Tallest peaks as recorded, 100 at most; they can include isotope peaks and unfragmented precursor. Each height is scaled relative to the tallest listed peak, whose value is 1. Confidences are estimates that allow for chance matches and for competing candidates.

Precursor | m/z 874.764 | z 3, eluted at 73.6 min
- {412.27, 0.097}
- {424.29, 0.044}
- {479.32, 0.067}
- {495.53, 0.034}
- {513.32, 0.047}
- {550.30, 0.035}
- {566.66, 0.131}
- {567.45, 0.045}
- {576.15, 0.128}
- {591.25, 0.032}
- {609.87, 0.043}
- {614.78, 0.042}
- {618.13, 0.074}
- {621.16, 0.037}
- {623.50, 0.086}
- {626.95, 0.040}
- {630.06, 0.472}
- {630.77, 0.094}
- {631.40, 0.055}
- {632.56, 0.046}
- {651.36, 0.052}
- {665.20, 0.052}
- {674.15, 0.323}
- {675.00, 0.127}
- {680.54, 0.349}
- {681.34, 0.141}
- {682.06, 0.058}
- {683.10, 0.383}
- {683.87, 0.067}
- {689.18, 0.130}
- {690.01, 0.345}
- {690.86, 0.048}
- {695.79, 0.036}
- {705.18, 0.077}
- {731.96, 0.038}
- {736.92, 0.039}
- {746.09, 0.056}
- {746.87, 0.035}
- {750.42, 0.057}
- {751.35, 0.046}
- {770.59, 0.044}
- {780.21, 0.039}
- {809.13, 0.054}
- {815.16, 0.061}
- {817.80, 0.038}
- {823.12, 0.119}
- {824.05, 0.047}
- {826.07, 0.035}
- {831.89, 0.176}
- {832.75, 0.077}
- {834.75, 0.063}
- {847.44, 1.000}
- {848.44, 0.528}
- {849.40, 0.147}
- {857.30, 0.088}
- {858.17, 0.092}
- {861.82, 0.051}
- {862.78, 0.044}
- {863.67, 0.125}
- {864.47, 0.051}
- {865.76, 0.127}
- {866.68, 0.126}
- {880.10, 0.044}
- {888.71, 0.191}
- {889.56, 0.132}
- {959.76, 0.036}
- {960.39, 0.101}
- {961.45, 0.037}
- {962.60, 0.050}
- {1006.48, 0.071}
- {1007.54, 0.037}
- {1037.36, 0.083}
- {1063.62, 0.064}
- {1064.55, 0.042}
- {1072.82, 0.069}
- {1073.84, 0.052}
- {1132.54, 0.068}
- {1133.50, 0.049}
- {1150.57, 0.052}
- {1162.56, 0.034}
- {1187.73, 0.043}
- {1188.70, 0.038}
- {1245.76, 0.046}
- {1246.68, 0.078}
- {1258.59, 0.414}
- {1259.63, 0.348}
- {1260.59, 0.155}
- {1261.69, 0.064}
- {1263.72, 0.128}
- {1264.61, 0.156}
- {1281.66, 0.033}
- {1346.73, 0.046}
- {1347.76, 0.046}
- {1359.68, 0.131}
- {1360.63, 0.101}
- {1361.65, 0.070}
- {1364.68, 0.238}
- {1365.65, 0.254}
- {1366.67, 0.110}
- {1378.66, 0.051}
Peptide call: LAALHEDQGAGSITPSNIPAEAGC[+71.0371]TK
Certainty: less likely
Annotation: y4 = 479.32 | y5 = 550.30 | b13-H2O²⁺ = 623.50 | y12²⁺ = 630.06 | b14-H2O²⁺ = 674.15 | y13²⁺ = 680.54 | b14²⁺ = 683.10 | y14²⁺ = 736.92 | b17-H2O²⁺ = 823.12 | b17²⁺ = 831.89 | y8 = 847.44 | y8 M+1 = 848.44 | b18²⁺ = 888.71 | y9 = 960.39 | y9 M+1 = 961.45 | b10 = 1006.48 | b10 M+1 = 1007.54 | b21²⁺ = 1037.36 | b12-H2O = 1132.54 | b12 = 1150.57 | y12 = 1258.59 | y12 M+1 = 1259.63 | b13 = 1263.72 | b14-H2O = 1346.73 | y13 = 1359.68 | y13 M+1 = 1360.63 | b14 = 1364.68 | b14 M+1 = 1365.65

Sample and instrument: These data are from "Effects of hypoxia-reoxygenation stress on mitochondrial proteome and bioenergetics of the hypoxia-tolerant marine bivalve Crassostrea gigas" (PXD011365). In terms of species, the sample is from Magallana gigas. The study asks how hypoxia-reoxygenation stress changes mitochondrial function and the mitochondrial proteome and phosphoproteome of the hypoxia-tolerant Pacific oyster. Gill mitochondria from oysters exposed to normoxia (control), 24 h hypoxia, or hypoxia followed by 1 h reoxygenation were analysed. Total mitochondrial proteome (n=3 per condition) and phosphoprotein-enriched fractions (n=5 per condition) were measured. The sample: material: gill mitochondria; extract: phosphoprotein-enriched mitochondrial proteins. Protein cleavage by trypsin. The spectra were recorded with CID fragmentation. Fragment tolerance: 0.5 m/z.